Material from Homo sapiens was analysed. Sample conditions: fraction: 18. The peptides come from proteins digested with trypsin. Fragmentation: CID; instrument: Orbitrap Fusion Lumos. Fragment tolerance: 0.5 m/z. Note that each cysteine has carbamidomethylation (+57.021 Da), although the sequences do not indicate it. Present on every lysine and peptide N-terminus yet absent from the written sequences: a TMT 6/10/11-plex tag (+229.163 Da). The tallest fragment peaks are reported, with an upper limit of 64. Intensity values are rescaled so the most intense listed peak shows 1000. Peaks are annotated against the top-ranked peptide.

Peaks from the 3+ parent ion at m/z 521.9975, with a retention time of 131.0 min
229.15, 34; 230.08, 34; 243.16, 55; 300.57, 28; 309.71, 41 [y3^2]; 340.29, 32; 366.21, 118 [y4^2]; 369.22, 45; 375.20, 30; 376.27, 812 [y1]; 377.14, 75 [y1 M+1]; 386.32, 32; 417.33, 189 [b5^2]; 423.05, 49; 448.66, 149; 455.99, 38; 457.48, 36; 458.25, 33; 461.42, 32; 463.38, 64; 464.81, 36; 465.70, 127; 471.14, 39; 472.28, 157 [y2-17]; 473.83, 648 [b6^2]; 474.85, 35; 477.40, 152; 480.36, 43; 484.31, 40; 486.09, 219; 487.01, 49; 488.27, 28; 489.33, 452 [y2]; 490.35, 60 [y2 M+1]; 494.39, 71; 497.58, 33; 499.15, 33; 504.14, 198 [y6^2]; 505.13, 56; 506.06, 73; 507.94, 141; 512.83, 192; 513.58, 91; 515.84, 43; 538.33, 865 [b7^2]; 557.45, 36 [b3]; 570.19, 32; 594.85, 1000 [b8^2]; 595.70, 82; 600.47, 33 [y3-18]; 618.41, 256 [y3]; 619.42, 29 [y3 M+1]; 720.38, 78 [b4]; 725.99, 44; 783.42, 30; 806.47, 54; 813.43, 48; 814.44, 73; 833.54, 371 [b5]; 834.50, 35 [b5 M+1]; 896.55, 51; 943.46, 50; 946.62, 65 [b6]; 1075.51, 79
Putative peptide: VEVYLLELK
Match probability: 99%
Modifications: only the fixed ones
Monoisotopic mass: 1562.9689 Da
Precursor mass error: +1.1 ppm
Matched intensity: 67%
Bonds covered: 6 of 8
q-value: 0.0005
Taxon: Homo sapiens